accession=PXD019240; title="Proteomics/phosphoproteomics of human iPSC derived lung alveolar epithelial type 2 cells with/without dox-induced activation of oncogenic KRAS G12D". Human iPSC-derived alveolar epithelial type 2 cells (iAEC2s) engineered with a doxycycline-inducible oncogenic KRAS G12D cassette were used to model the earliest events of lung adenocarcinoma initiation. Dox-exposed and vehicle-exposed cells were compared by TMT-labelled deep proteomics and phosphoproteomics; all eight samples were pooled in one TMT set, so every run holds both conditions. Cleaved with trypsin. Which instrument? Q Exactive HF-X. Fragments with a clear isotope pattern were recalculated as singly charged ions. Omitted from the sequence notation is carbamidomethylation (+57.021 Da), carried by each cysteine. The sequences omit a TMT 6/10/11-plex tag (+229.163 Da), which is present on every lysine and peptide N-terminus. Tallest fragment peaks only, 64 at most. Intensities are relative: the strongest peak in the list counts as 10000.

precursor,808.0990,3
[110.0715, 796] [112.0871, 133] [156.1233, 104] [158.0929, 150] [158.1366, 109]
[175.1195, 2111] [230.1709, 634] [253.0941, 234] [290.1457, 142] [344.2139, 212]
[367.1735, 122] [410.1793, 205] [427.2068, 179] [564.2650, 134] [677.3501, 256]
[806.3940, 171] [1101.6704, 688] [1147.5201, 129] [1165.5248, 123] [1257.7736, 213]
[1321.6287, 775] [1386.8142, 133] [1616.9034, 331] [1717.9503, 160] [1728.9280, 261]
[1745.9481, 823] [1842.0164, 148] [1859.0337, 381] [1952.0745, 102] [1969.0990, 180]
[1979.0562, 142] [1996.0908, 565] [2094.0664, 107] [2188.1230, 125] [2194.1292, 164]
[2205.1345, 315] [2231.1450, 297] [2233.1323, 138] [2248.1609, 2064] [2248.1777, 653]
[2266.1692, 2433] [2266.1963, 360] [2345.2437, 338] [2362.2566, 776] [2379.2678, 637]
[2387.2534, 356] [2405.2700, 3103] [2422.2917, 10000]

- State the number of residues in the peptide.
  16 residues in total.

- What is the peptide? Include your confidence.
  NTAKLDRETEELHHDR - 99%

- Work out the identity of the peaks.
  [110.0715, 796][immonium H] [112.0871, 133][immonium R-NH3] [156.1233, 104][?] [158.0929, 150][y1-NH3] [158.1366, 109][?]
[175.1195, 2111][y1] [230.1709, 634][whole tag] [253.0941, 234][?] [290.1457, 142][y2] [344.2139, 212][b1]
[367.1735, 122][?] [410.1793, 205][y3-NH3] [427.2068, 179][y3] [564.2650, 134][y4] [677.3501, 256][y5]
[806.3940, 171][y6] [1101.6704, 688][b6] [1147.5201, 129][y9-H2O] [1165.5248, 123][y9] [1257.7736, 213][b7]
[1321.6287, 775][y10] [1386.8142, 133][b8] [1616.9034, 331][b10] [1717.9503, 160][a11] [1728.9280, 261][b11-NH3]
[1745.9481, 823][b11] [1842.0164, 148][b12-NH3] [1859.0337, 381][b12] [1952.0745, 102][?] [1969.0990, 180][?]
[1979.0562, 142][b13-NH3] [1996.0908, 565][b13] [2094.0664, 107][?] [2188.1230, 125][?] [2194.1292, 164][?]
[2205.1345, 315][?] [2231.1450, 297][b15-NH3] [2233.1323, 138][?] [2248.1609, 2064][?] [2248.1777, 653][b15]
[2266.1692, 2433][?] [2266.1963, 360][?] [2345.2437, 338][?] [2362.2566, 776][?] [2379.2678, 637][?]
[2387.2534, 356][?] [2405.2700, 3103][?] [2422.2917, 10000][precursor]

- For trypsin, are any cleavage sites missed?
  2 left uncut: after K4 and R7.

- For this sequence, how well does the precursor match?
  The computed m/z is 808.0995; the error is therefore -0.6 ppm.

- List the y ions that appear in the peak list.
  y1, y2, y3, y4, y5, y6, y9 and y10.